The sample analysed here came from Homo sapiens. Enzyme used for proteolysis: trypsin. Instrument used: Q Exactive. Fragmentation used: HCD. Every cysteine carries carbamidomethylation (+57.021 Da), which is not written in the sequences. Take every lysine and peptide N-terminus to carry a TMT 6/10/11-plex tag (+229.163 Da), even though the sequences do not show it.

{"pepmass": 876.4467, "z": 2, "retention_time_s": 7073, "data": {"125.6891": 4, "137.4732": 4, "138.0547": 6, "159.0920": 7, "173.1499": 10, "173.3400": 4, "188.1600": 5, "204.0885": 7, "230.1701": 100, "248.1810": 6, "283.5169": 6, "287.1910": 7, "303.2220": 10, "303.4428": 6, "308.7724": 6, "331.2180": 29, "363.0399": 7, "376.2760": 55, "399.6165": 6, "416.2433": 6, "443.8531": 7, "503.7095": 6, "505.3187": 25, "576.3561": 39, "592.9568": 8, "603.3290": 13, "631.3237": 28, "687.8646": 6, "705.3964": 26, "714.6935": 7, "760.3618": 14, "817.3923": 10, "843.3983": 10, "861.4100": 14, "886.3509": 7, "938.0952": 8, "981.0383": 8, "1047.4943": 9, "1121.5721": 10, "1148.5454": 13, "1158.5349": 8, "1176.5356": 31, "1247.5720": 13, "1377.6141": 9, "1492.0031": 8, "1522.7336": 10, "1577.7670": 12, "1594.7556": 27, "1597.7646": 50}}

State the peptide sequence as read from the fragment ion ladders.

Precursor m/z 876.4467, charge 2+, neutral mass 1750.879 Da.

y ions read from the C-terminal end; the starting point is water plus a proton (19.018):
y1 376.2760: +357.2582 = K(+229.16)
y2 505.3187: +129.0427 = E
y3 576.3561: +71.0374 = A
y4 705.3964: +129.0403 = E
y? 1121.5721: +416.1757 = an unassigned stretch
What remains between the final y ion and the whole peptide (MH+)? 630.31 = an unassigned stretch

b ladder, read from the N-terminal end, beginning with a proton (1.007):
b1 331.2180: +330.2107 = T with the terminal +229.16
b? 631.3237: +300.1057 = possibly H + Y, or N + W
b? 760.3618: +129.0381 = E
b? 861.4100: +101.0482 = T
b? 1047.4943: +186.0843 = W
b? 1176.5356: +129.0413 = E
b? 1247.5720: +71.0364 = A
Last b ion to whole peptide (MH+, less water): 486.30 = possibly E + K(+229.16)

These steps get as far as T[300.1057]ETWEAEK, leaving the gaps open.

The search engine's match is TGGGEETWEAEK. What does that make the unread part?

GGGE accounts for the 300.1057 gap (calc. 300.107).
Total: 1750.878 Da calculated, 1750.879 Da from the precursor.

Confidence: very strong, 99%
Annotation: 159.0920 imm(W); 230.1701 intact tag; 303.2220 a1; 331.2180 b1; 376.2760 y1; 505.3187 y2; 576.3561 y3; 603.3290 a5; 631.3237 b5; 705.3964 y4; 760.3618 b6; 843.3983 b7-18; 861.4100 b7; 1047.4943 b8; 1121.5721 y7; 1148.5454 a9; 1158.5349 b9-18; 1176.5356 b9; 1247.5720 b10